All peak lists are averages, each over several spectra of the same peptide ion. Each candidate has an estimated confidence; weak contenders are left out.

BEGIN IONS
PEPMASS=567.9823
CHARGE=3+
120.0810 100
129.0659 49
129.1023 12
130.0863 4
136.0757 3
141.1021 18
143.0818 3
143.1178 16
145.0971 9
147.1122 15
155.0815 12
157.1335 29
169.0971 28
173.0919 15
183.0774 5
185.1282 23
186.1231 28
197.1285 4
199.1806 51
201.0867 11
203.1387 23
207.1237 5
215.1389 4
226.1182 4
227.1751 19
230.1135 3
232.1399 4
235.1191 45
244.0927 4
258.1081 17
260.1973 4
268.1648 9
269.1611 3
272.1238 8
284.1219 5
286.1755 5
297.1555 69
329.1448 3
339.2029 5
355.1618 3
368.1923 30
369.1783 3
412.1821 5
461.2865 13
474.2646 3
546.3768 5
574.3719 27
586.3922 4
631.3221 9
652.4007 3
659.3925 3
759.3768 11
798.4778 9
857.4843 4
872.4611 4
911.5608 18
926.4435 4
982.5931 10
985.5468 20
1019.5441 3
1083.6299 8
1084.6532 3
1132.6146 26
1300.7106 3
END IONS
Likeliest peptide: LLPHIPADQFPAQALA, secure
Formula: C80H124N20O21
Theoretical neutral mass: 1700.9250 Da
Intensity explained: 48%
Source protein: Tryptophanase (tnaA, P0A853)
Protein positions: 367-382
Organism: Escherichia coli
Residues the ladder does not order: P3-H4, P6-D8, P11-A12, Q13-A14, L15-A16
Peak annotations: 120.08 Imm-F, 185.13 y2-H2O, 199.18 a2, 203.14 y2, 227.18 b2, 284.12 int(PAD), 297.16 int(PAQ), 368.19 int(PAQA), 412.18 int(PADQ), 461.29 b4, 546.38 a5, 574.37 b5, 631.32 int(PHIPAD), 857.48 b8, 985.55 b9, 1132.61 b10, 1300.71 b12

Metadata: The sample was obtained from Escherichia coli. The experiment used HCD for fragmentation.